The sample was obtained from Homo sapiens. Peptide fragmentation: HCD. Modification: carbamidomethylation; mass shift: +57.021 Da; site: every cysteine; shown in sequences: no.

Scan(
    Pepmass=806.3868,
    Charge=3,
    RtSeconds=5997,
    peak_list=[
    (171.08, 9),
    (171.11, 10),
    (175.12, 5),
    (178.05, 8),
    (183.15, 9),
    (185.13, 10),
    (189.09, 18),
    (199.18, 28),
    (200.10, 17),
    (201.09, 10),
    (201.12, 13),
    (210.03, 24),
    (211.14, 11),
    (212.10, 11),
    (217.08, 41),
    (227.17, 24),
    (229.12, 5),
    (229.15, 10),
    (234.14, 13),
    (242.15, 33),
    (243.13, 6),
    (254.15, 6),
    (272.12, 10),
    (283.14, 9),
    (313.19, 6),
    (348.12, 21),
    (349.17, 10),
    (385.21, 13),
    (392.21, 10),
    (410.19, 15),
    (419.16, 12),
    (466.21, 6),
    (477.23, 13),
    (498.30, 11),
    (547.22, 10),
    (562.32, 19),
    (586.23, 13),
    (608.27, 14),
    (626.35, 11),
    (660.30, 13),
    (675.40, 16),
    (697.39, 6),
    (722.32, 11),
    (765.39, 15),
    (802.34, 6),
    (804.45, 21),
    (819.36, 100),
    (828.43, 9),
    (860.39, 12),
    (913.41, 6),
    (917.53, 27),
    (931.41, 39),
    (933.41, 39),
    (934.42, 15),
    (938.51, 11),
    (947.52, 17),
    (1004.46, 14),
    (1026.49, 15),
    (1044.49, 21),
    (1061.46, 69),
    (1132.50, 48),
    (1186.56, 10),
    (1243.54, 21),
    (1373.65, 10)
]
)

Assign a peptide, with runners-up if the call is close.
SEMAQIAEALLQAGANPNMQDSK (secure)

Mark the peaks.
234.14 (y2 +SK), 349.17 (y3 +D), 477.23 (y4 +Q), 608.27 (y5 +M), 722.32 (y6 +N), 819.36 (y7 +P), 410.19 (y7++), 933.41 (y8 +N), 1004.46 (y9 +A), 1061.46 (y10 +G), 1132.50 (y11 +A), 1373.65 (y13 +LQ), 217.08 (b2 +SE), 348.12 (b3 +M), 419.16 (b4 +A), 547.22 (b5 +Q), 660.30 (b6 +I), 860.39 (b8 +AE), 931.41 (b9 +A), 1044.49 (b10 +L), 802.34 (y7-NH3), 1243.54 (y12-NH3), 913.41 (b9-H2O), 1026.49 (b10-H2O), 189.09 (a2), 185.13 (internal IA), 199.18 (internal LL-CO), 200.10 (internal AQ), 201.09 (internal AE), 212.10 (internal NP), 227.17 (internal LL), 242.15 (internal QI), 272.12 (internal AEA), 283.14 (internal ANP), 313.19 (internal AQI), 385.21 (internal IAEA), 586.23 (internal PNMQD)